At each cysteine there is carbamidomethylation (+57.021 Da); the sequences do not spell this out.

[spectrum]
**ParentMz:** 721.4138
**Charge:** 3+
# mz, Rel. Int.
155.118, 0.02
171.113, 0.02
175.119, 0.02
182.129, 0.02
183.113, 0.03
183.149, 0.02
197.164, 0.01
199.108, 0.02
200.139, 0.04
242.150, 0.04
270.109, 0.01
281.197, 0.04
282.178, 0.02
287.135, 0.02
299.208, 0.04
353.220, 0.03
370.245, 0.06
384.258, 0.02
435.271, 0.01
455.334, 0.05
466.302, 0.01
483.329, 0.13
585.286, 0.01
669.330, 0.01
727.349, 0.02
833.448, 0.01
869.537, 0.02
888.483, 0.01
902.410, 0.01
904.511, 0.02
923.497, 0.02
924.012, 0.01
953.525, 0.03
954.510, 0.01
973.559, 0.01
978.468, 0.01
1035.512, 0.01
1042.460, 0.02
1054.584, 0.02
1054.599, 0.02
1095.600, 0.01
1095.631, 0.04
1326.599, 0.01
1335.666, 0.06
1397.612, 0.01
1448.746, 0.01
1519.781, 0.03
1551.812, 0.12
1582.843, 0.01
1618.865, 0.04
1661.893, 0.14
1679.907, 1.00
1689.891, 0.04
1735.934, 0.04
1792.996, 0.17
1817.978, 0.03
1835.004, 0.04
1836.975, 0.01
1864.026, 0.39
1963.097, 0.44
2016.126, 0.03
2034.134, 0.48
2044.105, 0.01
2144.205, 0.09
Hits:
  KAVAIPSISAEPERRPDVVK (confidence 99%)
Modified residues: none
Calculated monoisotopic mass: 2161.2219 Da
Precursor mass error: -1.1 ppm
Share of listed intensity explained: 79%
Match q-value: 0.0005
Taxon: Verticillium dahliae
Observed mass: 2161.220 Da
Order not shown by the fragments: S7-E11, P12-E13, R14-D17
Annotated peaks:
y7	869.537
y7(2+)	435.271
y9 +PE	1095.631
y14	1582.843
y15 +P	1679.907
y16 +I	1792.996
y17 +A	1864.026
y18 +V	1963.097
y19 +A	2034.134
b2 +KA	200.139
b3 +V	299.208
b4 +A	370.245
b5 +I	483.329
b17	1817.978
b19 +VV	2016.126
y15-18	1661.893
y16-17(2+)	888.483
y17-17(2+)	924.012
b2-18	182.129
b2-17	183.113
b3-18	281.197
b3-17	282.178
b4-17	353.220
b5-17	466.302
a5	455.334
int AV	171.113
int AVA	242.150
int PSISAE	585.286

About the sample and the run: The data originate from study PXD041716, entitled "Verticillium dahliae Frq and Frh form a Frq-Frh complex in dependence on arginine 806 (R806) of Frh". organism=Verticillium dahliae JR2. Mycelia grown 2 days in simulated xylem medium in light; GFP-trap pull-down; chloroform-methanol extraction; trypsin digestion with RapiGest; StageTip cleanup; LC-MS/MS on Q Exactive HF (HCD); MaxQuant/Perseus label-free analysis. Conditions of this sample: strain: JR2; material: mycelium; medium: simulated xylem medium; time: 2 days; extract: GFP pull-down eluate. Cleaved with trypsin. Mass spectrometer used: Q Exactive HF. Where isotope peaks gave a fragment's charge, it was converted to its singly charged m/z.